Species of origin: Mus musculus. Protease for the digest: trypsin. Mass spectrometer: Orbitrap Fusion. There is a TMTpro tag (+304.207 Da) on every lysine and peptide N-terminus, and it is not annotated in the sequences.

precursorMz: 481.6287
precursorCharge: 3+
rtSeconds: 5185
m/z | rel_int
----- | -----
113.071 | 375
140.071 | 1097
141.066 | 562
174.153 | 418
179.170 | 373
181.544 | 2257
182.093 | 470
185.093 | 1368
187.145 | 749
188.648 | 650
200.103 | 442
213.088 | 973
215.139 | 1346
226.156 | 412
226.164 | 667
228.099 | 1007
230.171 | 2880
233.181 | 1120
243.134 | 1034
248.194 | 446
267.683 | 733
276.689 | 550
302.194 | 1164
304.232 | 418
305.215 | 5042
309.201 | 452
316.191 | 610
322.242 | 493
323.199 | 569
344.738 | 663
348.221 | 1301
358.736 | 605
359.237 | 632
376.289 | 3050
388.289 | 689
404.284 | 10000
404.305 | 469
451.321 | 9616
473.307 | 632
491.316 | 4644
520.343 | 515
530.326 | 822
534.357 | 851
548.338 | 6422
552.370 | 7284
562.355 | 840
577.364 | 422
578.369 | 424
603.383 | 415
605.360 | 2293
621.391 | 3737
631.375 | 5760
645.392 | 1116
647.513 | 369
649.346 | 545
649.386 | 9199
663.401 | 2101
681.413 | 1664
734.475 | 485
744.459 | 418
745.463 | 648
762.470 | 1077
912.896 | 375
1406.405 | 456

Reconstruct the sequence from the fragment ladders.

The precursor appears at m/z 481.6287 with charge 3+; its neutral mass is 1441.864 Da.

Starting from water plus a proton (19.018), the y series reads from the C-terminus:
y1 451.321: +432.303 = K(+304.21)
y2 552.370: +101.049 = T
y3 681.413: +129.043 = E
Going from the last y ion to the whole peptide (MH+): 761.46 = an unresolved gap

From a start of one proton (1.007), the b ions read from the N-terminal end:
b1 404.284: +403.277 = V with the terminal +304.21
b2 491.316: +87.032 = S
b3 548.338: +57.022 = G
b4 649.386: +101.048 = T
b5 762.470: +113.084 = L/I
MH+ less water exceeds the last b ion by 662.39, corresponding to an unresolved gap

Sequence matched: VSGTLETK (theoretical mass 1441.864 Da). These steps cannot tell L from I.

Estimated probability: 0.99
Ions assigned: [(187.145, "internal TL-CO"), (215.139, "internal TL"), (226.164, "y1(2+)"), (243.134, "internal LE"), (267.683, "y2-H2O(2+)"), (276.689, "y2(2+)"), (305.215, "intact tag"), (376.289, "a1"), (404.284, "b1"), (451.321, "y1"), (473.307, "b2-H2O"), (491.316, "b2"), (520.343, "a3"), (530.326, "b3-H2O"), (534.357, "y2-H2O"), (548.338, "b3"), (552.370, "y2"), (621.391, "a4"), (631.375, "b4-H2O"), (649.386, "b4"), (663.401, "y3-H2O"), (681.413, "y3"), (734.475, "a5"), (744.459, "b5-H2O"), (762.470, "b5")]